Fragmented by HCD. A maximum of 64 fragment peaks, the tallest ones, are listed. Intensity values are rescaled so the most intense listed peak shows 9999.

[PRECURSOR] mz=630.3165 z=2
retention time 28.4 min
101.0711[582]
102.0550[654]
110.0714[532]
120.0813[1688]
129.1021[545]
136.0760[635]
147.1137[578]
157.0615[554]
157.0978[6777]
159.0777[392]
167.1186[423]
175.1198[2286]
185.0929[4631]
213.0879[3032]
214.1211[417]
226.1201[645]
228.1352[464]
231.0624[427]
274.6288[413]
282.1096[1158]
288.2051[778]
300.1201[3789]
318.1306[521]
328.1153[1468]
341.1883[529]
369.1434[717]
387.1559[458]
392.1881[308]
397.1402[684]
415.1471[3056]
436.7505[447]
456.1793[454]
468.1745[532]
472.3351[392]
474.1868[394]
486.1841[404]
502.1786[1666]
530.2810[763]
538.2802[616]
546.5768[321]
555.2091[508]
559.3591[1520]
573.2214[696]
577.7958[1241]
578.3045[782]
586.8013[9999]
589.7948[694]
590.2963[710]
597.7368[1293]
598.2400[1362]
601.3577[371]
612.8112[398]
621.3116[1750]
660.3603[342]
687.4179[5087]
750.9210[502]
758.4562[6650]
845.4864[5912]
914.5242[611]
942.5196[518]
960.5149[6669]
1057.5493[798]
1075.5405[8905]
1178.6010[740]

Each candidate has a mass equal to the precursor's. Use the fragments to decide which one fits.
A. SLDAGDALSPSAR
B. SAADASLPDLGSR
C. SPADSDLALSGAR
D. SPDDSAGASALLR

D - SPDDSAGASALLR. Series b and y, matched ions: 2 for A, 3 for B, 7 for C and 15 for D.

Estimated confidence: 0.99
Identified fragments: 175.1198 = y1 +R, 288.2051 = y2 +L, 559.3591 = y5 +SAL, 687.4179 = y7 +GA, 758.4562 = y8 +A, 845.4864 = y9 +S, 960.5149 = y10 +D, 1075.5405 = y11 +D, 538.2802 = y11^2+, 586.8013 = y12^2+ +P, 185.0929 = b2 +SP, 300.1201 = b3 +D, 415.1471 = b4 +D, 502.1786 = b5 +S, 573.2214 = b6 +A, 577.7958 = y12-18^2+, 282.1096 = b3-18, 397.1402 = b4-18, 555.2091 = b6-18, 157.0978 = a2, 387.1559 = a4, 474.1868 = a5, 621.3116 = parent-18^2+, 159.0777 = internal-SA, 213.0879 = internal-PD, 231.0624 = internal-DD, 328.1153 = internal-PDD, 486.1841 = internal-PDDSA